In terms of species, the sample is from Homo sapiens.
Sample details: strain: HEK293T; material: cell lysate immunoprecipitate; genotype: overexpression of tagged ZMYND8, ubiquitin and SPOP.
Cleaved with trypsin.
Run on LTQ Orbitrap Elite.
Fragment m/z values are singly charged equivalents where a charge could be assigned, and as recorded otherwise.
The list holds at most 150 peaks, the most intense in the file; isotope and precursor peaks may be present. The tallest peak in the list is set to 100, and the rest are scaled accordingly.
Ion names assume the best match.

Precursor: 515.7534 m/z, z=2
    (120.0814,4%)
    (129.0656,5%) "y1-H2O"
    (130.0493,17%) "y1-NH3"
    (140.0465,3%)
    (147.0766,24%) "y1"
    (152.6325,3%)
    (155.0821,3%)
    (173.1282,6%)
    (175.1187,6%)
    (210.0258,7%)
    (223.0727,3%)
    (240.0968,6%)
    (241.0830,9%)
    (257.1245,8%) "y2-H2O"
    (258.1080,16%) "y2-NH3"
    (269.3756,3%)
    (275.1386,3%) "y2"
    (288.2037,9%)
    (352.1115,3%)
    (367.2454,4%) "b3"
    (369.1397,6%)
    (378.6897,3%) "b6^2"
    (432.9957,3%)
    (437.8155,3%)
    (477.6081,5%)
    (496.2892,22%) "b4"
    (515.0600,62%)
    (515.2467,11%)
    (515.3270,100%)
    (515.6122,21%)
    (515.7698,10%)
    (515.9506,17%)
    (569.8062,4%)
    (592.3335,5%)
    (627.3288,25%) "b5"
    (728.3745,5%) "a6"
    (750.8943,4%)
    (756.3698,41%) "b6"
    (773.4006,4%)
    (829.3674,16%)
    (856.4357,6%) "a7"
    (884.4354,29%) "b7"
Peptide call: RPLEMEQQ, probability 99%
Mods: none
Formula: C42H71N13O15S
Theoretical neutral mass: 1029.4913 Da
Share of listed intensity explained: 38%
Bonds covered: 5 of 7
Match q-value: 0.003
Protein match: Heterogeneous nuclear ribonucleoprotein U-like protein 1 (HNRNPUL1, Q9BUJ2)
Position in protein: 127-134
Species: Homo sapiens
Measured neutral mass: 1029.492 Da